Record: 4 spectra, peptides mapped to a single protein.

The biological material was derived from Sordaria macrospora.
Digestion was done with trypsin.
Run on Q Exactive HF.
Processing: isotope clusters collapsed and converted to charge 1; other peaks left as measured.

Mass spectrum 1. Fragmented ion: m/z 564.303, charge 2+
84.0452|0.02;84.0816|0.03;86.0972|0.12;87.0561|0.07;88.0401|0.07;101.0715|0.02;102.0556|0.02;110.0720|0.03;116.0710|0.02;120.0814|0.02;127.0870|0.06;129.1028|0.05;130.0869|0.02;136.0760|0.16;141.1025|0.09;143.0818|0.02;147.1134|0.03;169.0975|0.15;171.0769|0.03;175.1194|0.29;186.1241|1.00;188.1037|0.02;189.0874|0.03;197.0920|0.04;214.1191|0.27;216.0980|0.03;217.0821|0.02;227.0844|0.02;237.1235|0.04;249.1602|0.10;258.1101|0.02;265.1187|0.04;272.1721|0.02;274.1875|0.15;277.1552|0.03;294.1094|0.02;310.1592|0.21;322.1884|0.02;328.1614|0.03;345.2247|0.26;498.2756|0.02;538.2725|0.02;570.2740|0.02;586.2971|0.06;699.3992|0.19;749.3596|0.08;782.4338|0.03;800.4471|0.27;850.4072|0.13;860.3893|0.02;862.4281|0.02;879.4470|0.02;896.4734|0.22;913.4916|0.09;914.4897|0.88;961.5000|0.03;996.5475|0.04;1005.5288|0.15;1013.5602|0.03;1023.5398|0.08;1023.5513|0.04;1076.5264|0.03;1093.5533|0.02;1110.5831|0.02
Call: NVNTK(bio)AVR
Reliability: 0.90
Explained peaks:
84.0452|0.02 <none>;84.0816|0.03 <none>;86.0972|0.12 <none>;87.0561|0.07 <a1>;88.0401|0.07 <none>;101.0715|0.02 <none>;102.0556|0.02 <none>;110.0720|0.03 <none>;116.0710|0.02 <none>;120.0814|0.02 <none>;127.0870|0.06 <none>;129.1028|0.05 <none>;130.0869|0.02 <none>;136.0760|0.16 <none>;141.1025|0.09 <none>;143.0818|0.02 <none>;147.1134|0.03 <none>;169.0975|0.15 <none>;171.0769|0.03 <none>;175.1194|0.29 <y1>;186.1241|1.00 <a2>;188.1037|0.02 <internal NT-CO>;189.0874|0.03 <none>;197.0920|0.04 <b2-NH3>;214.1191|0.27 <b2>;216.0980|0.03 <internal NT>;217.0821|0.02 <none>;227.0844|0.02 <none>;237.1235|0.04 <none>;249.1602|0.10 <none>;258.1101|0.02 <none>;265.1187|0.04 <none>;272.1721|0.02 <none>;274.1875|0.15 <y2>;277.1552|0.03 <none>;294.1094|0.02 <none>;310.1592|0.21 <none>;322.1884|0.02 <none>;328.1614|0.03 <b3>;345.2247|0.26 <y3>;498.2756|0.02 <y7-H2O²⁺>;538.2725|0.02 <none>;570.2740|0.02 <internal NTK(bio)>;586.2971|0.06 <none>;699.3992|0.19 <y4>;749.3596|0.08 <none>;782.4338|0.03 <y5-H2O>;800.4471|0.27 <y5>;850.4072|0.13 <none>;860.3893|0.02 <none>;862.4281|0.02 <none>;879.4470|0.02 <none>;896.4734|0.22 <y6-H2O>;913.4916|0.09 <none>;914.4897|0.88 <y6>;961.5000|0.03 <none>;996.5475|0.04 <none>;1005.5288|0.15 <none>;1013.5602|0.03 <y7>;1023.5398|0.08 <none>;1023.5513|0.04 <none>;1076.5264|0.03 <none>;1093.5533|0.02 <none>;1110.5831|0.02 <none>

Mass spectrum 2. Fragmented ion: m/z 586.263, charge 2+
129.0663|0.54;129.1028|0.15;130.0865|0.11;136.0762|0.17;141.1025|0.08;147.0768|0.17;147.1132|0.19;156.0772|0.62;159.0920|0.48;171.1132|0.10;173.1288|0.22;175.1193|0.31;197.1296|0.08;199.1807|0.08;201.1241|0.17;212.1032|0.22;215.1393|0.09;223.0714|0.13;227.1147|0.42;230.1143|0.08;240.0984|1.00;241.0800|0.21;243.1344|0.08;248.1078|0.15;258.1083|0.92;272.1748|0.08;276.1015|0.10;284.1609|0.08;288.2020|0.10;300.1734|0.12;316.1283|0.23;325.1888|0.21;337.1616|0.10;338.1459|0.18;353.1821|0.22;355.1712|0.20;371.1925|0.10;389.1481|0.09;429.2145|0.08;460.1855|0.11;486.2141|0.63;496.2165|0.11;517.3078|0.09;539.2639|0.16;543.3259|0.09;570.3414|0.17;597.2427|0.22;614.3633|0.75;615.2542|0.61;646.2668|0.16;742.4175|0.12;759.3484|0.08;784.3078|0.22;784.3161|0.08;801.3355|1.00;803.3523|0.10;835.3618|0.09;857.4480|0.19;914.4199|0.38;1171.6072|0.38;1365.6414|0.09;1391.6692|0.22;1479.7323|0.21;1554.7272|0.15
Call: EQIWEMQAH
Reliability: 0.99
Explained peaks:
129.0663|0.54 <none>;129.1028|0.15 <none>;130.0865|0.11 <none>;136.0762|0.17 <none>;141.1025|0.08 <none>;147.0768|0.17 <none>;147.1132|0.19 <none>;156.0772|0.62 <y1>;159.0920|0.48 <imm W>;171.1132|0.10 <none>;173.1288|0.22 <none>;175.1193|0.31 <none>;197.1296|0.08 <none>;199.1807|0.08 <none>;201.1241|0.17 <none>;212.1032|0.22 <none>;215.1393|0.09 <none>;223.0714|0.13 <none>;227.1147|0.42 <y2>;230.1143|0.08 <a2>;240.0984|1.00 <b2-H2O>;241.0800|0.21 <b2-NH3>;243.1344|0.08 <none>;248.1078|0.15 <none>;258.1083|0.92 <b2>;272.1748|0.08 <internal IW-CO>;276.1015|0.10 <none>;284.1609|0.08 <none>;288.2020|0.10 <none>;300.1734|0.12 <internal IW>;316.1283|0.23 <internal WE>;325.1888|0.21 <none>;337.1616|0.10 <y3-H2O>;338.1459|0.18 <y3-NH3>;353.1821|0.22 <b3-H2O>;355.1712|0.20 <y3>;371.1925|0.10 <b3>;389.1481|0.09 <internal EMQ>;429.2145|0.08 <internal IWE>;460.1855|0.11 <internal EMQA>;486.2141|0.63 <y4>;496.2165|0.11 <none>;517.3078|0.09 <none>;539.2639|0.16 <b4-H2O>;543.3259|0.09 <none>;570.3414|0.17 <none>;597.2427|0.22 <y5-H2O>;614.3633|0.75 <none>;615.2542|0.61 <y5>;646.2668|0.16 <none>;742.4175|0.12 <none>;759.3484|0.08 <none>;784.3078|0.22 <y6-NH3>;784.3161|0.08 <none>;801.3355|1.00 <y6>;803.3523|0.10 <none>;835.3618|0.09 <none>;857.4480|0.19 <none>;914.4199|0.38 <y7>;1171.6072|0.38 <none>;1365.6414|0.09 <none>;1391.6692|0.22 <none>;1479.7323|0.21 <none>;1554.7272|0.15 <none>

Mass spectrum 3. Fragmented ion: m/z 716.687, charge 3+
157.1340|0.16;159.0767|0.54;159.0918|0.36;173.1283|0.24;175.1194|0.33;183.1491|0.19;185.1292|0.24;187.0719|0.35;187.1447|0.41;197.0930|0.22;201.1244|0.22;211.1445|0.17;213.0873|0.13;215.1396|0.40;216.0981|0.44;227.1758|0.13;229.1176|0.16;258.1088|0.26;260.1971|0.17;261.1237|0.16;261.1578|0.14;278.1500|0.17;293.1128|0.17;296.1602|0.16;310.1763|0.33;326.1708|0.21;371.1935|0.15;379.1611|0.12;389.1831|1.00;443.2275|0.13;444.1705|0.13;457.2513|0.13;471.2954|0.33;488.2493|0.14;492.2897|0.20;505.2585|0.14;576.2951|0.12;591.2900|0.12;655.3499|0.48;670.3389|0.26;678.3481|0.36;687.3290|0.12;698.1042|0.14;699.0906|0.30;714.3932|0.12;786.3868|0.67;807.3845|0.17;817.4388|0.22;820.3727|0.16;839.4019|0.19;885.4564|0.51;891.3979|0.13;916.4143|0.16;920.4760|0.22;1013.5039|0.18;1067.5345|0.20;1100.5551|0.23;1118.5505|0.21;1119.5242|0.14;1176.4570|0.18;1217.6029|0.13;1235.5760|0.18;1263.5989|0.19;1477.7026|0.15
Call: DAN(deam)AALLSQYSQVMYTMLK
Reliability: 0.90
Explained peaks:
157.1340|0.16 <none>;159.0767|0.54 <a2>;159.0918|0.36 <none>;173.1283|0.24 <none>;175.1194|0.33 <none>;183.1491|0.19 <none>;185.1292|0.24 <none>;187.0719|0.35 <b2>;187.1447|0.41 <none>;197.0930|0.22 <none>;201.1244|0.22 <none>;211.1445|0.17 <none>;213.0873|0.13 <none>;215.1396|0.40 <none>;216.0981|0.44 <none>;227.1758|0.13 <none>;229.1176|0.16 <none>;258.1088|0.26 <internal AN(deam)A>;260.1971|0.17 <y2>;261.1237|0.16 <none>;261.1578|0.14 <none>;278.1500|0.17 <none>;293.1128|0.17 <none>;296.1602|0.16 <none>;310.1763|0.33 <none>;326.1708|0.21 <none>;371.1935|0.15 <internal N(deam)AAL>;379.1611|0.12 <internal SQY>;389.1831|1.00 <none>;443.2275|0.13 <y7²⁺>;444.1705|0.13 <b5>;457.2513|0.13 <none>;471.2954|0.33 <none>;488.2493|0.14 <none>;492.2897|0.20 <y4>;505.2585|0.14 <none>;576.2951|0.12 <none>;591.2900|0.12 <none>;655.3499|0.48 <y5>;670.3389|0.26 <b7>;678.3481|0.36 <none>;687.3290|0.12 <y11-H2O²⁺>;698.1042|0.14 <none>;699.0906|0.30 <none>;714.3932|0.12 <none>;786.3868|0.67 <y6>;807.3845|0.17 <none>;817.4388|0.22 <none>;820.3727|0.16 <none>;839.4019|0.19 <none>;885.4564|0.51 <y7>;891.3979|0.13 <none>;916.4143|0.16 <none>;920.4760|0.22 <none>;1013.5039|0.18 <y8>;1067.5345|0.20 <none>;1100.5551|0.23 <y9>;1118.5505|0.21 <none>;1119.5242|0.14 <none>;1176.4570|0.18 <none>;1217.6029|0.13 <none>;1235.5760|0.18 <none>;1263.5989|0.19 <b12>;1477.7026|0.15 <none>

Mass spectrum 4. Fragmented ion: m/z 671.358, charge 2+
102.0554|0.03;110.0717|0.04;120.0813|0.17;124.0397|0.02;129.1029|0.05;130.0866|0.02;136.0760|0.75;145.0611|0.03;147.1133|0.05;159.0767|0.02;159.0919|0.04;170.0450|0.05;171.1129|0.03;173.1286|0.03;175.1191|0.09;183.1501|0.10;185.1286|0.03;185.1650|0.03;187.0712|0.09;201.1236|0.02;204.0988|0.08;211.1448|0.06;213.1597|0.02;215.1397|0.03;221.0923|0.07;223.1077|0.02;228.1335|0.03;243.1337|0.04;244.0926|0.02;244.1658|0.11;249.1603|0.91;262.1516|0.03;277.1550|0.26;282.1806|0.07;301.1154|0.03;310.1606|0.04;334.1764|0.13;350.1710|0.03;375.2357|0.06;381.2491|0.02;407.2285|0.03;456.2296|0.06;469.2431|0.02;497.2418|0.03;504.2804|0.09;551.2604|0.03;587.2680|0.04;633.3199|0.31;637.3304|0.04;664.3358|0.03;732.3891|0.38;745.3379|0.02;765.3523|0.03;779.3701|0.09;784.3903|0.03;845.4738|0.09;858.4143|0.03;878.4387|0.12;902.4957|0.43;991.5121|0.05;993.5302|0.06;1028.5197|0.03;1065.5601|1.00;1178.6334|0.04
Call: YIYGLVEELSR
Reliability: 0.99
Explained peaks:
102.0554|0.03 <imm E>;110.0717|0.04 <none>;120.0813|0.17 <none>;124.0397|0.02 <none>;129.1029|0.05 <none>;130.0866|0.02 <none>;136.0760|0.75 <imm Y>;145.0611|0.03 <none>;147.1133|0.05 <none>;159.0767|0.02 <none>;159.0919|0.04 <none>;170.0450|0.05 <none>;171.1129|0.03 <internal GL>;173.1286|0.03 <internal LS-CO>;175.1191|0.09 <y1>;183.1501|0.10 <none>;185.1286|0.03 <none>;185.1650|0.03 <internal LV-CO>;187.0712|0.09 <none>;201.1236|0.02 <internal LS>;204.0988|0.08 <none>;211.1448|0.06 <none>;213.1597|0.02 <internal LV>;215.1397|0.03 <internal EL-CO>;221.0923|0.07 <internal YG>;223.1077|0.02 <none>;228.1335|0.03 <none>;243.1337|0.04 <internal EL>;244.0926|0.02 <none>;244.1658|0.11 <none>;249.1603|0.91 <a2>;262.1516|0.03 <y2>;277.1550|0.26 <b2>;282.1806|0.07 <none>;301.1154|0.03 <none>;310.1606|0.04 <none>;334.1764|0.13 <internal IYG>;350.1710|0.03 <none>;375.2357|0.06 <y3>;381.2491|0.02 <none>;407.2285|0.03 <none>;456.2296|0.06 <none>;469.2431|0.02 <a4>;497.2418|0.03 <b4>;504.2804|0.09 <y4>;551.2604|0.03 <none>;587.2680|0.04 <none>;633.3199|0.31 <y5>;637.3304|0.04 <none>;664.3358|0.03 <none>;732.3891|0.38 <y6>;745.3379|0.02 <none>;765.3523|0.03 <none>;779.3701|0.09 <none>;784.3903|0.03 <none>;845.4738|0.09 <y7>;858.4143|0.03 <none>;878.4387|0.12 <none>;902.4957|0.43 <y8>;991.5121|0.05 <none>;993.5302|0.06 <none>;1028.5197|0.03 <none>;1065.5601|1.00 <y9>;1178.6334|0.04 <y10>

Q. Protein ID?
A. Uncharacterized protein (SMACR_05559, A0A8S8ZTV1).

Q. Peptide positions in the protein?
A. YIYGLVEELSR (28-38), DANAALLSQYSQVMYTMLK (105-123), EQIWEMQAH (159-167), NVNTKAVR (192-199).

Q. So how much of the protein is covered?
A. 16%, that is 47 of 298 residues.